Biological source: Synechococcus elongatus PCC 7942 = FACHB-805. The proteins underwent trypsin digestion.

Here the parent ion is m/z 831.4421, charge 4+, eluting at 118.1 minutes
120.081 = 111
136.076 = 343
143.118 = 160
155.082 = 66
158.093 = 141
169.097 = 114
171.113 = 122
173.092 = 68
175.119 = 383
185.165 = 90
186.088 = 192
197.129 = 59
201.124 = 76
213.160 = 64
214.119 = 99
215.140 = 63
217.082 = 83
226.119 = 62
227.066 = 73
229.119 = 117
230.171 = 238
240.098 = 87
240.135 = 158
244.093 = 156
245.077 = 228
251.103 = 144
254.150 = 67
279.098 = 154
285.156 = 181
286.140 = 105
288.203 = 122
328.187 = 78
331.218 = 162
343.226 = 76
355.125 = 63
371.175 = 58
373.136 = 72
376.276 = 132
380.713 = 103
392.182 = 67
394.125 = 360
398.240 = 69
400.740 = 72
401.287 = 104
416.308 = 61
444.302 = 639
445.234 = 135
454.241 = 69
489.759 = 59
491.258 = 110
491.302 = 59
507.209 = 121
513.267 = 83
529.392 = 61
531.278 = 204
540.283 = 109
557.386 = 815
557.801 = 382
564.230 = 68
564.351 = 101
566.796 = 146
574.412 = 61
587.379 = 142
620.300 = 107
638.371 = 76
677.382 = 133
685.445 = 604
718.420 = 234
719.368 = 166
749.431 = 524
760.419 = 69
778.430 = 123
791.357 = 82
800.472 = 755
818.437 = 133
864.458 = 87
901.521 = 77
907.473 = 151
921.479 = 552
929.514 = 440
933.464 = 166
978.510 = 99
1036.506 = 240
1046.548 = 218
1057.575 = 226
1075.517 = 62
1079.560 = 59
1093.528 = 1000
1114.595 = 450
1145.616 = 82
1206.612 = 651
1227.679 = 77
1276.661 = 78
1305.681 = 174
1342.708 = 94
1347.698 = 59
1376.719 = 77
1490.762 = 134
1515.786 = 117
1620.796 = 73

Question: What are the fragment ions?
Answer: Y immonium (136.076), int GI-CO (143.118), y1-NH3 (158.093), int GI (171.113), y1 (175.119), int LV-CO (185.165), int QG (186.088), int ID-CO (201.124), int LV (213.160), int VN (214.119), int DE-CO (217.082), int DE-H2O (227.066), int ID (229.119), whole tag (230.171), int QD (244.093), int DE (245.077), int DY-CO (251.103), int DY (279.098), int VNA (285.156), int GID (286.140), y2 (288.203), int DLV (328.187), b1 (331.218), int QDE-H2O (355.125), int QDE (373.136), int IDY (392.182), int DYD (394.125), int LVNA (398.240), y3 (401.287), a2 (416.308), b2 (444.302), int IDYD (507.209), a3 (529.392), b3 (557.386), y4 (564.351), b4 (685.445), y6 (749.431), b5 (800.472), y7 (864.458), a6 (901.521), y8 (921.479), b6 (929.514), y9 (1036.506), b7 (1057.575), y10-H2O (1075.517), y10 (1093.528), b8 (1114.595), y11 (1206.612), b9 (1227.679), y12 (1305.681), b10 (1342.708), y13 (1376.719), y14 (1490.762), b12 (1620.796)

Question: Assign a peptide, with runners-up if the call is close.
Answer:
1. (tmt)-TLLQDEQGIDYDLVNAVLGDGDANYLLR, probability 0.90

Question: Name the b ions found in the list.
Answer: b1, b2, b3, b4, b5, b6, b7, b8, b9, b10 and b12.

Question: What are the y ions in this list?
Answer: y1, y2, y3, y4, y6, y7, y8, y9, y10, y11, y12, y13 and y14.

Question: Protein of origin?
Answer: Glycine--tRNA ligase beta subunit (glyS, Q31SB9), residues 553 to 580; the same sequence is also encoded elsewhere (other genes: 1).

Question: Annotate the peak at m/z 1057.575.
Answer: m/z 1057.575 is due to b7, that is, the first 7 residues (TLLQDEQ), charge 1+.